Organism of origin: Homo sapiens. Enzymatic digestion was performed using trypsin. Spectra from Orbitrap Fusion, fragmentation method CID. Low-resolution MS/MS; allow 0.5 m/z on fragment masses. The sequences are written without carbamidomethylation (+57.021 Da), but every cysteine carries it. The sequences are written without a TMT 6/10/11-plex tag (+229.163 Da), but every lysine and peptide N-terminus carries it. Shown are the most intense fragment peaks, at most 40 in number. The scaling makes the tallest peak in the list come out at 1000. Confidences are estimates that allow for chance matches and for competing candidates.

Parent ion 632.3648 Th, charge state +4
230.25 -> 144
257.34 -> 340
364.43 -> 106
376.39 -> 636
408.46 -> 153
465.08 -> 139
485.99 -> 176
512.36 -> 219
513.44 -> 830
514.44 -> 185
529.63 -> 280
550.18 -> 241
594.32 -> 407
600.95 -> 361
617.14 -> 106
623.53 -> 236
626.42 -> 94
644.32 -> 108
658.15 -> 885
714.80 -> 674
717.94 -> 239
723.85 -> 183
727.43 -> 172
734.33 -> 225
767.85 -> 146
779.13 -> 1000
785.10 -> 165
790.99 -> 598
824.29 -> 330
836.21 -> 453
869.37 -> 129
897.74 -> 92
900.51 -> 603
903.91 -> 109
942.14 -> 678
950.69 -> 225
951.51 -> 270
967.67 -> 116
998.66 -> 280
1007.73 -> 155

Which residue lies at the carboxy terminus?
The residue is lysine (K).

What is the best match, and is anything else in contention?
1) VKELEEQLENETLHK - 99%

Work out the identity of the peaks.
y2++ = 257.34, y4++ = 364.43, y1 = 376.39, b3++ = 408.46, b4++ = 465.08, y6++ = 485.99, y2 = 513.44, y2 isotope = 514.44, b5++ = 529.63, y7++ = 550.18, b6++ = 594.32, y3 = 626.42, b7++ = 658.15, b8++ = 714.80, b14+++ = 717.94, y4 = 727.43, b9++ = 779.13, b10++ = 836.21, b11++ = 900.51, b12-H2O++ = 942.14, b12++ = 951.51, b13-H2O++ = 998.66, b13++ = 1007.73

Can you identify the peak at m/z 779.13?
The signal at m/z 779.13 is annotated b9++: the first 9 residues (VKELEEQLE), charge 2+.

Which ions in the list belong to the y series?
y1, y2, y3, y4, y6 and y7.